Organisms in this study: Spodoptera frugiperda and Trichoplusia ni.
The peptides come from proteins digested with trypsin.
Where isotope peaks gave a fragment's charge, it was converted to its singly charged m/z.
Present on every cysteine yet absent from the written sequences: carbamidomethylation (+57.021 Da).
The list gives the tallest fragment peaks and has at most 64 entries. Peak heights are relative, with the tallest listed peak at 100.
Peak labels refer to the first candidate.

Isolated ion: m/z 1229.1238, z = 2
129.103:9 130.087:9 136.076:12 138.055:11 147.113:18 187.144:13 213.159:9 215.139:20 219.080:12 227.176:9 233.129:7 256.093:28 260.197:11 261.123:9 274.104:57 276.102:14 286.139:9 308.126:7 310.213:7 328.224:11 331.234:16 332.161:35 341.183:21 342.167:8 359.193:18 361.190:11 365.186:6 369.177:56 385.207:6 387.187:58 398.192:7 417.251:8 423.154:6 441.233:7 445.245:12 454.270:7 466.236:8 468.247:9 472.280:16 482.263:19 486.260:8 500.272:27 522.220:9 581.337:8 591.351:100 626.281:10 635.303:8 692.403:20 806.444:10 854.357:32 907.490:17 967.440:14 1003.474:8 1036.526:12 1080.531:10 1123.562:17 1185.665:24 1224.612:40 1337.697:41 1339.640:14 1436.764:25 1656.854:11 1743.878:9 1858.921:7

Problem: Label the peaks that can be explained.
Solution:
mz,ion
591.351,y5
387.187,b4
274.104,b3
369.177,b4-H2O
1337.697,y12
1224.612,y11
332.161,int(PYA)
256.093,b3-H2O
500.272,b5
1436.764,y13
215.139,int(TI)
692.403,y6
482.263,b5-H2O
147.113,y1
359.193,a4
907.490,y8
1123.562,y10
472.280,a5
331.234,y3
187.144,int(TI-CO)
445.245,int(PYAI)
136.076,imm(Y)
1036.526,y9
260.197,y2
1656.854,y15
328.224,int(TIL)
806.444,y7
1743.878,y16
129.103,y1-H2O
227.176,int(IL)
130.087,y1-NH3
261.123,int(PY)
213.159,int(LV)
1003.474,b10-H2O
1858.921,y17
233.129,int(PY-CO)
310.213,int(TIL-H2O)
308.126,int(SGY)
423.154,int(DSGY)

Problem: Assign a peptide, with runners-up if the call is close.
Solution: GDTILVDSGYVLTSETNTPYAIK
Confidence in the match: almost certain, 99%
Other candidates: none